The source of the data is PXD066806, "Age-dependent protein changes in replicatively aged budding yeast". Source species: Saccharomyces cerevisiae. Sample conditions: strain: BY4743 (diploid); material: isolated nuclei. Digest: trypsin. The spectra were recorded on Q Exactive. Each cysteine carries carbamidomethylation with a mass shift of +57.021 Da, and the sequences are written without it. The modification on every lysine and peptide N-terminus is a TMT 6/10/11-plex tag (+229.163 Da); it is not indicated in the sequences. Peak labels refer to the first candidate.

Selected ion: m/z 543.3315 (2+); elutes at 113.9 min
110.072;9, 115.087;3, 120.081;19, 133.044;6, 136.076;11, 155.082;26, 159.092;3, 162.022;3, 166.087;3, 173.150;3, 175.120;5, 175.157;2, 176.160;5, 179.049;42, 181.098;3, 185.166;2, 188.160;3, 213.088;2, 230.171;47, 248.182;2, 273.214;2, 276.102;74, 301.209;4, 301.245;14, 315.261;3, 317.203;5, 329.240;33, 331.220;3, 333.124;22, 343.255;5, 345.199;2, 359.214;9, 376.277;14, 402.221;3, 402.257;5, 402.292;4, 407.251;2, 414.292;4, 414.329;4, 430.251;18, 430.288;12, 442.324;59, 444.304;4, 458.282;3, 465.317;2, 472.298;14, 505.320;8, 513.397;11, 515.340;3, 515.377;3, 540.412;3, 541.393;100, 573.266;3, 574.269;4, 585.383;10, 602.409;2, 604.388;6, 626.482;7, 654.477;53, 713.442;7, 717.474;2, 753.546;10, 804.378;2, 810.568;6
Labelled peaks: 179.049 (y(1) +C); 276.102 (y(2) +P); 333.124 (y(3) +G); 329.240 (b(1) +V); 442.324 (b(2) +L); 541.393 (b(3) +V); 654.477 (b(4) +I); 753.546 (b(5) +V); 810.568 (b(6) +G); 301.245 (a(1)); 414.329 (a(2)); 513.397 (a(3)); 626.482 (a(4)); 155.082 (internal GP); 133.044 (Imm-C(cam)); 230.171 (cleaved tag)
Peptide candidates:
1. VLVIVGPC	99%
Modified residues: only the fixed ones | Elemental formula: C47[13C]4H89N10[15N]O12S | Monoisotopic mass: 1084.6517 Da | Mass error: -3.0 ppm | Cleavages seen: 7 of 7 | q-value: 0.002 | Protein: Phospho-2-dehydro-3-deoxyheptonate aldolase, tyrosine-inhibited (ARO4, P32449) | Protein's organism: Saccharomyces cerevisiae | Observed mass: 1084.648 Da | Peptide ends: one end was not made by the enzyme | Order not shown by the fragments: none